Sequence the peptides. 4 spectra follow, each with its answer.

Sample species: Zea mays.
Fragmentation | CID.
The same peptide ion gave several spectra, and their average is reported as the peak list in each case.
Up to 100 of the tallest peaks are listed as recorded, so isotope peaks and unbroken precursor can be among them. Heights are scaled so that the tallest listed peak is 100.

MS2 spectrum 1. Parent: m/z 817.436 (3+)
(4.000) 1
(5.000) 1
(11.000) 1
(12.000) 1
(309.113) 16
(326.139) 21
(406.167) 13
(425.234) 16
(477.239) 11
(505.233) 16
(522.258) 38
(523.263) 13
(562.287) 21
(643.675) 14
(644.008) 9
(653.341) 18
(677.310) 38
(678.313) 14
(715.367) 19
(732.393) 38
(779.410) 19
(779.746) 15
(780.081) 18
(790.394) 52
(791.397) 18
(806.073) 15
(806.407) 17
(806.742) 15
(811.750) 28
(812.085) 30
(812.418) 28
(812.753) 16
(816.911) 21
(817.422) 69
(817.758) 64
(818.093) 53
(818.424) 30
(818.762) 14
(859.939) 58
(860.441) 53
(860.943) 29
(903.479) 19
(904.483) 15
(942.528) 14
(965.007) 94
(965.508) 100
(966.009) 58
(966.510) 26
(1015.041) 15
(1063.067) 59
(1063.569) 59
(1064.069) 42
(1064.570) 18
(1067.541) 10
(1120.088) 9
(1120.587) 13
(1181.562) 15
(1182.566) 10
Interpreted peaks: y5 at 562.287, y6 at 677.310, y7 at 790.394, y8 at 903.479, y10 at 1181.562, y15 2+ at 859.939, y17 2+ at 965.007, y19 2+ at 1063.067, y20 2+ at 1120.088, y21 3+ at 779.410, b3 at 326.139, b5 at 522.258, b7 at 732.393, b9 at 942.528, b3-NH3 at 309.113, b4-NH3 at 406.167, b5-NH3 at 505.233, b7-NH3 at 715.367, prec-NH3 3+ at 811.750, prec 3+ at 817.422, int. PLVD at 425.234, int. PLVDID at 653.341, b5 13C at 523.263, y6 13C at 678.313, y21 3+ 13C at 779.746, y21 3+ 13C2 at 780.081, y7 13C at 791.397, prec-NH3 3+ 13C at 812.085, prec-NH3 3+ 13C2 at 812.418, prec-NH3 3+ 13C3 at 812.753, prec 3+ 13C at 817.758, prec 3+ 13C2 at 818.093, prec 3+ 13C3 at 818.424, y15 2+ 13C at 860.441, y15 2+ 13C2 at 860.943, y8 13C at 904.483, y17 2+ 13C at 965.508, y17 2+ 13C2 at 966.009, y17 2+ 13C3 at 966.510, y19 2+ 13C at 1063.569, y19 2+ 13C2 at 1064.069, y19 2+ 13C3 at 1064.570, y20 2+ 13C at 1120.587, y10 13C at 1182.566
Ranking:
* NPNPVPIPLVDIDYLIDSDGRK | 90%
Mods: none | Elemental formula: C110H176N28O35 | Order not shown by the fragments: P4-V5, P6-I7, P8-L9, V10-I12, D13-Y14, S18-K22

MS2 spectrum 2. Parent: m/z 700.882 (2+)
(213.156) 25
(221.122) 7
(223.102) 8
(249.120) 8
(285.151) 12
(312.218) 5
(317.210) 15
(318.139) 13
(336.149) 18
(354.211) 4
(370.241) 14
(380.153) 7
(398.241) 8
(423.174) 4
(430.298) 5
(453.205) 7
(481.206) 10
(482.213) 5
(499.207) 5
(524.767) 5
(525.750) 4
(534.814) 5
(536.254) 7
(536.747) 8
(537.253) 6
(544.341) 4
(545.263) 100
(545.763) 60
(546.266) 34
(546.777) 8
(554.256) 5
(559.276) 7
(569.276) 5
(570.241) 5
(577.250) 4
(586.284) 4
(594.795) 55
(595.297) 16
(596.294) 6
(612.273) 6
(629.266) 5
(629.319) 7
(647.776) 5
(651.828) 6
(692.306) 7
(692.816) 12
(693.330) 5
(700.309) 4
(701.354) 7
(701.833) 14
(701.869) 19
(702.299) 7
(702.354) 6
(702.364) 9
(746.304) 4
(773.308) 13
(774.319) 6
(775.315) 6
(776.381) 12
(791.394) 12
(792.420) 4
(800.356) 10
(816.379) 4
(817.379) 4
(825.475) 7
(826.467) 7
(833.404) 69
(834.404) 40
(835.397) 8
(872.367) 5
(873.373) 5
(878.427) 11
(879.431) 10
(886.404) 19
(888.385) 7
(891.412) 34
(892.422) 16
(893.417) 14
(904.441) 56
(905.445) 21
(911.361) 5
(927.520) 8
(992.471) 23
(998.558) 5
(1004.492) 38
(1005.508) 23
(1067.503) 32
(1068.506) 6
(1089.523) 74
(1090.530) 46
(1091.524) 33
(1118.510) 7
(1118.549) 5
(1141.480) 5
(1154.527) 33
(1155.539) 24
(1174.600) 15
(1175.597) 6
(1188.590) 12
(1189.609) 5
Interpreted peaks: y3 at 317.210, y4 at 430.298, y6 at 544.341, y8 at 791.394, y9 at 878.427, y10 at 992.471, y11 at 1089.523, y11 2+ at 545.263, y12 at 1188.590, y12 2+ at 594.795, b2 at 213.156, b3 at 312.218, y11-H2O 2+ at 536.254, y11-NH3 2+ at 536.747, y12-NH3 2+ at 586.284, b11-NH3 at 1067.503, y11-NH3 2+ 13C at 537.253, y11 2+ 13C at 545.763, y11 2+ 13C2 at 546.266, y11 2+ 13C3 at 546.777, y12 2+ 13C at 595.297, y9 13C at 879.431, b11-NH3 13C at 1068.506, y11 13C at 1090.530, y11 13C2 at 1091.524, y12 13C at 1189.609
Ranking:
* LVVPNSSC(cam)GGIIGK | 99%
Mods: carbamidomethylation on C8 | Elemental formula: C60H105N17O19S | Order not shown by the fragments: L1-V2, S7-C8, I12-K14

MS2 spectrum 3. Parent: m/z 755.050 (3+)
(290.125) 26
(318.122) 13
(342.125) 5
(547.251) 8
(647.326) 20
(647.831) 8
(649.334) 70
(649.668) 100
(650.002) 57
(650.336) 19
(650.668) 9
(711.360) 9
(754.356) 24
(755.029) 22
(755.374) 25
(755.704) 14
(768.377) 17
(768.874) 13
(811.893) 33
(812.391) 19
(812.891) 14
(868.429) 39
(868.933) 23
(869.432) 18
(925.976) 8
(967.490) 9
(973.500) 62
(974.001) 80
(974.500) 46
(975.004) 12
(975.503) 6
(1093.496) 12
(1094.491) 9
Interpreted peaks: y8 at 868.429, y9 at 967.490, y12 2+ at 647.326, y13 2+ at 711.360, y15 2+ at 768.377, y16 2+ at 811.893, y19 2+ at 973.500, y19 3+ at 649.334, b2 at 318.122, a2 at 290.125, y12 2+ 13C at 647.831, y19 3+ 13C at 649.668, y19 3+ 13C2 at 650.002, y19 3+ 13C3 at 650.336, y15 2+ 13C at 768.874, y16 2+ 13C at 812.391, y16 2+ 13C2 at 812.891, y8 13C at 869.432, y19 2+ 13C at 974.001, y19 2+ 13C2 at 974.500, y19 2+ 13C3 at 975.004
Ranking:
* MWPLLSGGQPQTVAMHDAPVK | 90%
Mods: none | Elemental formula: C101H159N27O28S2 | Order not shown by the fragments: M1-W2, P3-L5, P10-T12, A14-K21

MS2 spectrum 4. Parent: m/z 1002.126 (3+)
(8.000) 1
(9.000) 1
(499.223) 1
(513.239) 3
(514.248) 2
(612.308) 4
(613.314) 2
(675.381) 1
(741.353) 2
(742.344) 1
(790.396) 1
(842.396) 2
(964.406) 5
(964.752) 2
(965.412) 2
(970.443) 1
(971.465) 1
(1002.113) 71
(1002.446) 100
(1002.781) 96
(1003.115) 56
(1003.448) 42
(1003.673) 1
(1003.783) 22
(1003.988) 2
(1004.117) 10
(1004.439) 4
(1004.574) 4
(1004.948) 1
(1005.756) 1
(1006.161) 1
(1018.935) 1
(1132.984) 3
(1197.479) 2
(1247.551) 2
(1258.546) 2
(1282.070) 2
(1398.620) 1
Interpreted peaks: y7 at 675.381, y8 at 790.396, y12 at 1258.546, y24 2+ at 1282.070, y27 3+ at 964.406, b5 at 513.239, b6 at 612.308, b7 at 741.353, b8 at 842.396, b9 at 970.443, prec 3+ at 1002.113, int. PC(cam)AAV at 499.223, b5 13C at 514.248, b6 13C at 613.314, b7 13C at 742.344, y27 3+ 13C at 964.752, prec 3+ 13C at 1002.446, prec 3+ 13C2 at 1002.781, prec 3+ 13C3 at 1003.115
Ranking:
* LPC(cam)AAVETQSC(cam)DSLLTSEHDDGATALSR | 90%
Mods: carbamidomethylation on C3 and carbamidomethylation on C11 | Elemental formula: C121H198N36O49S2 | Order not shown by the fragments: P2-A4, S10-T16, S17-D20, G22-R28